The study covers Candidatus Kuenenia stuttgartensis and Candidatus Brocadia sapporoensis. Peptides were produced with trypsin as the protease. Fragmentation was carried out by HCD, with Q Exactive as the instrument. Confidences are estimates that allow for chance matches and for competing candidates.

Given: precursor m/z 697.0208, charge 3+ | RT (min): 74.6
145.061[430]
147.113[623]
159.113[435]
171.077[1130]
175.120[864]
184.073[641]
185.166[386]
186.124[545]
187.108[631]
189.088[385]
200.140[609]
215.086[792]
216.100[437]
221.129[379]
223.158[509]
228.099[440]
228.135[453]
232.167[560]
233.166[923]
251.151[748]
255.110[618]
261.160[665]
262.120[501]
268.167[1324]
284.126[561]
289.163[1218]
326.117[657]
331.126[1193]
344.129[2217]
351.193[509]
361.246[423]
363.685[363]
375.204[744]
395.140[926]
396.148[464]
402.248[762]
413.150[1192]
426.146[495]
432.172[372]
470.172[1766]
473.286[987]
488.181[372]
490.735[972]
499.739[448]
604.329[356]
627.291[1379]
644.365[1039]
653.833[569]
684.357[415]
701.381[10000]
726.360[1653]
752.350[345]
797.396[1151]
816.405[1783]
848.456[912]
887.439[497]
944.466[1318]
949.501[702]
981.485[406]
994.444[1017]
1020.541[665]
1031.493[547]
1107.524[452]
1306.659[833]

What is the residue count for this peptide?
21 residues long.

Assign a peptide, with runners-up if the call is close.
HLN(+0.98)GGFVANSAATFGPGETLK
Certainty: 0.95

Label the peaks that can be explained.
y1 = 147.113; y3 = 361.246; y6 = 644.365; y7 = 701.381; y7(2+) = 351.193; y8 = 848.456; y9 = 949.501; y10 = 1020.541; b2 = 251.151; b6 = 627.291; b7 = 726.360; b7(2+) = 363.685; b8 = 797.396; b10(2+) = 499.739; y7-NH3 = 684.357; b10-H2O(2+) = 490.735; a2 = 223.158; int(GGF) = 262.120; int(PGE) = 284.126; int(GFVA) = 375.204

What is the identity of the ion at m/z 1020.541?
The identity of the m/z 1020.541 peak is y10: the last 10 residues (ATFGPGETLK), charge 1+.

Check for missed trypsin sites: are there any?
No.

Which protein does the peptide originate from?
Rubrerythrin-2 (rbr, Q1Q539, Kuenenia stuttgartiensis), residues 62 to 82.